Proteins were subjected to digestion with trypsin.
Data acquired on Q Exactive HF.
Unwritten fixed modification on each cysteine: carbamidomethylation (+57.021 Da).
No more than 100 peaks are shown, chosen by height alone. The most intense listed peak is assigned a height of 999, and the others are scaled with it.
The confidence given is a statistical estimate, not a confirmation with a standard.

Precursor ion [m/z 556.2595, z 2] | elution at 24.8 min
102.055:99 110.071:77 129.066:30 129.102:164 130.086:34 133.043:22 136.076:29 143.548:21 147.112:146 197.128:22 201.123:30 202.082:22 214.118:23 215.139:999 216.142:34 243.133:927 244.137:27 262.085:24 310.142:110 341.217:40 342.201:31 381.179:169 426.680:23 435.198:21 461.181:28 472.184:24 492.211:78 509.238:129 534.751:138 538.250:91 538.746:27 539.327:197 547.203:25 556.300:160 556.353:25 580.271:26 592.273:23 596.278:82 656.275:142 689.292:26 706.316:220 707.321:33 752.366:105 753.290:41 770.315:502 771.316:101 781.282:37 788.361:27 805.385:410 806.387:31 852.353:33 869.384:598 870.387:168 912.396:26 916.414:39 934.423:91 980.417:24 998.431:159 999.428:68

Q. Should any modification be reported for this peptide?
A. Yes. Modification list: oxidation on M5 and dioxidation on M8.

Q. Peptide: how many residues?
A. Residues: 9.

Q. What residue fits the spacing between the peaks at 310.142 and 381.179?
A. The spacing of 71.037 matches alanine (A), whose residue mass is 71.037.

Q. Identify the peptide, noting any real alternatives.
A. LEVNM[Oxidation]QAM[Dioxidation]K
Confidence: probable, 90%

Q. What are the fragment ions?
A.
* 215.139 = a2
* 243.133 = b2
* 869.384 = y7
* 770.315 = y6
* 805.385 = y7-64
* 706.316 = y6-64
* 381.179 = y3
* 870.387 = y7 iso1
* 129.102 = y1-18
* 998.431 = y8
* 147.112 = y1
* 656.275 = y5
* 509.238 = y4
* 310.142 = y2
* 771.316 = y6 iso1
* 102.055 = E immonium
* 934.423 = y8-64
* 492.211 = y4-17
* 999.428 = y8 iso1
* 753.290 = y6-17
* 130.086 = y1-17
* 216.142 = a2 iso1
* 852.353 = y7-17
* 707.321 = y6-64 iso1
* 342.201 = b3
* 806.387 = y7-64 iso1
* 461.181 = NM[Oxidation]QA internal
* 244.137 = b2 iso1
* 262.085 = NM[Oxidation] internal
* 980.417 = y8-18
* 214.118 = VN internal
* 592.273 = y5-64
* 426.680 = y7-17^2
* 435.198 = y7^2

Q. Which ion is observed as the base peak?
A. m/z 215.139 is assigned as a2, that is, the first 2 residues (LE), charge 1+, minus CO.

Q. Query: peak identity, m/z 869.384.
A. The peak at m/z 869.384 is assigned to y7, which represents the last 7 residues (VNMQAMK), charge 1+.

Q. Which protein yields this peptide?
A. Myosin-10 (Myh10, Q61879), residues 1565 to 1573.